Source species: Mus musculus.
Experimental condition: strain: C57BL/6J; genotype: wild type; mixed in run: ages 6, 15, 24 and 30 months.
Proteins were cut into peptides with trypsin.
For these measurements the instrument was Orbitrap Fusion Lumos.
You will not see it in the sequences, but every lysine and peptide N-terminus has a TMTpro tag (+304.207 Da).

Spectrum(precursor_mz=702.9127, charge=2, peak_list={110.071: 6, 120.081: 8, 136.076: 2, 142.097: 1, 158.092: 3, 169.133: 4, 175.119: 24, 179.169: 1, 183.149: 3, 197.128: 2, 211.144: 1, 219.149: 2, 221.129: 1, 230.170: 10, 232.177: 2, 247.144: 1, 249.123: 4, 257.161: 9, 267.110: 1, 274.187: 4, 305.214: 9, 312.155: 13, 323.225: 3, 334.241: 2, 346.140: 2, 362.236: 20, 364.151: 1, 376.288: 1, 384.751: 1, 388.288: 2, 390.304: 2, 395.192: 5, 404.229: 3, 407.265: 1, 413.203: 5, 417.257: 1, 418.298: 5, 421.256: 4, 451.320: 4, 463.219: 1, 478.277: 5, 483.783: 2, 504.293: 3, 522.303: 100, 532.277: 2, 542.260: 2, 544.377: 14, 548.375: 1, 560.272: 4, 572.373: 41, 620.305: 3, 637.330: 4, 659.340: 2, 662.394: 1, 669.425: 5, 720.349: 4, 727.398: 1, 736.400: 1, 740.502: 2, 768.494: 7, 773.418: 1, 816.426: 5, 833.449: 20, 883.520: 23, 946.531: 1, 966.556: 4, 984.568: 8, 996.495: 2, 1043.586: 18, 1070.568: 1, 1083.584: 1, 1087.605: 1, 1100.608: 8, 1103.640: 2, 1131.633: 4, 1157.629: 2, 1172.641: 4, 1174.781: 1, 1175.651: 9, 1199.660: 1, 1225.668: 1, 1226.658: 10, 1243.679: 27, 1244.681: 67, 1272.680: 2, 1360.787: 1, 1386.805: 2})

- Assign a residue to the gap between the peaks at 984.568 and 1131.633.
  Spacing 147.065 -> phenylalanine (F), residue mass 147.068.

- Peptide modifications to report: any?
  The answer is no.

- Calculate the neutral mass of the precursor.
  With 1.00728 as the proton mass, (m/z − 1.00728) × 2 = 1403.811 Da.

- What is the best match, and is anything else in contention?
  1) GPLPVDTFVR [99%]

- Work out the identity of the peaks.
  175.12 y1 | 274.19 y2 | 421.26 y3 | 522.30 y4 | 637.33 y5 | 736.40 y6 | 833.45 y7 | 946.53 y8 | 1043.59 y9 | 362.24 b1 | 572.37 b3 | 669.43 b4 | 768.49 b5 | 883.52 b6 | 984.57 b7 | 1131.63 b8 | 158.09 y1-NH3 | 257.16 y2-NH3 | 404.23 y3-NH3 | 504.29 y4-H2O | 620.31 y5-NH3 | 816.43 y7-NH3 | 966.56 b7-H2O | 334.24 a1 | 544.38 a3 | 740.50 a5 | 1103.64 a8 | 169.13 int. PV-CO | 183.15 int. PL-CO | 197.13 int. PV | 211.14 int. PL | 219.15 int. FV-CO | 221.13 int. TF-CO | 247.14 int. FV | 249.12 int. TF | 312.16 int. PVD | 346.14 int. DTF-H2O | 364.15 int. DTF | 407.27 int. PLPV | 413.20 int. PVDT | 463.22 int. VDTF | 560.27 int. PVDTF | 659.34 int. PVDTFV | 120.08 F immonium | 305.21 cleaved tag

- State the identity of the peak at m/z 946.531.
  m/z 946.531 is y8: the last 8 residues (LPVDTFVR), charge 1+.

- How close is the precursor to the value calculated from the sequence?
  By calculation the m/z is 702.9121, which means an error of +0.8 ppm.

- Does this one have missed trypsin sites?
  No missed cleavages.